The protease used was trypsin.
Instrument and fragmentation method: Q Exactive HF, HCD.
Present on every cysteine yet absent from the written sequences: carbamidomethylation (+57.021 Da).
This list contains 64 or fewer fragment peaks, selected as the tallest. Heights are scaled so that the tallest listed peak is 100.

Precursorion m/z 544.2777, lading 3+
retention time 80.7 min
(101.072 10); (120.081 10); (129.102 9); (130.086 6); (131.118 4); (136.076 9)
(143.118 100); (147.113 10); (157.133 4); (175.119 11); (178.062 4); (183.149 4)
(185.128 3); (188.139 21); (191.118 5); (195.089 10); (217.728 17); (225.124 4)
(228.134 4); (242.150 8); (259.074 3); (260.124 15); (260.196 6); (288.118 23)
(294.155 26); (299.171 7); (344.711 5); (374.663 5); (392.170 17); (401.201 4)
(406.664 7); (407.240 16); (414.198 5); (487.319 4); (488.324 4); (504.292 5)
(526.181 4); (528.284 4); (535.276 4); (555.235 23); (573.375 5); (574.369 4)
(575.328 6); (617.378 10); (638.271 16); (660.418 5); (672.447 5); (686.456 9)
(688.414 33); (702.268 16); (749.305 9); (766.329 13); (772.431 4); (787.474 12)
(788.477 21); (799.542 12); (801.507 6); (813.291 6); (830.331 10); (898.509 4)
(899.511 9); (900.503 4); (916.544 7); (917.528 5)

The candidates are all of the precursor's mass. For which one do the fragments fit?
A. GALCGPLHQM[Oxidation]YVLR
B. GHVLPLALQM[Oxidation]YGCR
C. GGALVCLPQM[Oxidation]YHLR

B, which is GHVLPLALQM[Oxidation]YGCR. The matched b and y ions number 2 for A, 13 for B and 2 for C.

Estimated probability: 0.99
Assigned peaks:
688.414  b7
294.155  b3
555.235  y4
392.170  y3
407.240  b4
638.271  y5-64
702.268  y5
766.329  y6-64
175.119  y1
617.378  b6
195.089  b2
101.072  imm Q
830.331  y6
136.076  imm Y
801.507  b8
344.711  b7^2+
660.418  a7
504.292  b5